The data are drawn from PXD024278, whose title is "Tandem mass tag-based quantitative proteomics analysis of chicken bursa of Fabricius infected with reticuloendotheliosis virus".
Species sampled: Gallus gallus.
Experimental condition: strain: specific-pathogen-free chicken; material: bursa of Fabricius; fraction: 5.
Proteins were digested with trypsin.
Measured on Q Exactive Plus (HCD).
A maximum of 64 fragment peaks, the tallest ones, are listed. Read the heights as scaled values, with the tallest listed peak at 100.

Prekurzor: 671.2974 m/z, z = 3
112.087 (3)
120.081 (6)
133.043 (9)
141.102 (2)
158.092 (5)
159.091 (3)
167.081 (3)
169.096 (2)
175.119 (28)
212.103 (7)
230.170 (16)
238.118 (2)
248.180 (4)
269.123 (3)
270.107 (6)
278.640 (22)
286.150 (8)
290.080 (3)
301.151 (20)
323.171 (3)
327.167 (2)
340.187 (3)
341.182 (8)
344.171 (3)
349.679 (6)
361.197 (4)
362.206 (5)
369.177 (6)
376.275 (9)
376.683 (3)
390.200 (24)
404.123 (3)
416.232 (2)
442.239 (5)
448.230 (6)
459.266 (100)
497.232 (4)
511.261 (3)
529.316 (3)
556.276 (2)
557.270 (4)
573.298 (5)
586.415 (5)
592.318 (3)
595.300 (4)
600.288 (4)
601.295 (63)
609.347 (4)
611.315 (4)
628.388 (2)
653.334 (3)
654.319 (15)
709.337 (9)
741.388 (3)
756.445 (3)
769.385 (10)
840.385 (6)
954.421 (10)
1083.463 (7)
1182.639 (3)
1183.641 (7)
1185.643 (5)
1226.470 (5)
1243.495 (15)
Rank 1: [TMT6plex]-C[Carbamidomethyl]PNPAC[Carbamidomethyl]ENMNFSWR (prob. 99%)
Theoretical neutral mass: 2010.8702 Da
Matched intensity: 48%
Bonds covered: 11 of 13
Source protein: RNA-binding protein FUS (Q6J4Y8)
Order not shown by the fragments: P2-N3, P4-A5
Fragment matches:
112.087	imm(R-NH3)
120.081	imm(F)
133.043	imm(C(cam))
141.102	int PA-CO
158.092	y1-NH3
159.091	imm(W)
169.096	int PA
175.119	y1
212.103	int PN
230.170	cleaved tag
290.080	int C[Carbamidomethyl]E
344.171	y2-NH3
361.197	y2
362.206	a1
390.200	b1
404.123	int C[Carbamidomethyl]EN
448.230	y3
573.298	a3
595.300	y4
601.295	b3
709.337	y5
741.388	a5
769.385	b5
840.385	y6
954.421	y7
1083.463	y8
1226.470	y9-NH3
1243.495	y9
Another precursor seems to contribute: [TMT6plex]-DALVQPLK[TMT6plex] [z=2] - y1 376.275, b2 416.232, b3 529.316, y3 586.415, b4 628.388, b5 756.445